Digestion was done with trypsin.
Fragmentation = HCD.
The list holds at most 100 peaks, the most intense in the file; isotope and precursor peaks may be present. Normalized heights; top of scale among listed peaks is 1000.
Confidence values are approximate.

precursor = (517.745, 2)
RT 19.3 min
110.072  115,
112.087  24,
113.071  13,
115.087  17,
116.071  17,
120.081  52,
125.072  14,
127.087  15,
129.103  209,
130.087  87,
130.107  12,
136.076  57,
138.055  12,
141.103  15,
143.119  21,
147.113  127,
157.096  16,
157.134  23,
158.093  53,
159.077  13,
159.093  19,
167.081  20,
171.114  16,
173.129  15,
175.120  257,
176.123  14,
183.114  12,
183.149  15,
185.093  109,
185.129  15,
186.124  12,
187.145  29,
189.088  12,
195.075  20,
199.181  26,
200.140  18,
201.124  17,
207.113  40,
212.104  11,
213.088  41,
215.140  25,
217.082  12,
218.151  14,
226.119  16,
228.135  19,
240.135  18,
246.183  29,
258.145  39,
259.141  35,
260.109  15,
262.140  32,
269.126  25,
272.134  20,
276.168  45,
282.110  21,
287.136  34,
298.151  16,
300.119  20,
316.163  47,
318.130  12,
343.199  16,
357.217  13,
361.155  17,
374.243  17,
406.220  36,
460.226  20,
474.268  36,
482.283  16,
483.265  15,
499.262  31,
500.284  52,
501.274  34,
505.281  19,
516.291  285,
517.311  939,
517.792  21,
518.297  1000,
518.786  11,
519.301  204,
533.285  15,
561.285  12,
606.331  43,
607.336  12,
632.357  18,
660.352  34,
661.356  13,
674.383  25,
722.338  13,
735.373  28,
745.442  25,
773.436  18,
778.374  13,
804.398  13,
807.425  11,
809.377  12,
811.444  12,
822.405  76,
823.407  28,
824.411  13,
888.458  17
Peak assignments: {"129.103": "y1-H2O", "130.087": "y1-NH3", "130.107": "y1-H2O isotope", "147.113": "y1", "185.093": "a2", "195.075": "b2-H2O", "213.088": "b2", "246.183": "y2", "282.110": "b3-H2O", "300.119": "b3", "318.130": "int(SET)", "357.217": "y3-NH3", "361.155": "int(TMQ)", "374.243": "y3", "460.226": "int(TMQV)", "505.281": "y4", "606.331": "y5", "607.336": "y5 isotope", "735.373": "y6", "804.398": "y7-H2O", "822.405": "y7", "823.407": "y7 isotope", "824.411": "y7 2nd isotope"}
Interpretation: DPSETMQVK
Probability correct: 99%
Not ruled out: none close
Modifications: none
Chemical formula: C42H71N11O17S
Neutral mass: 1033.475 Da
Likely co-fragmented peptide: AREFGVIDK (2+, m/z 517.79): y2 262.140, b6 660.352, b7 773.436, y7 807.425, b8 888.458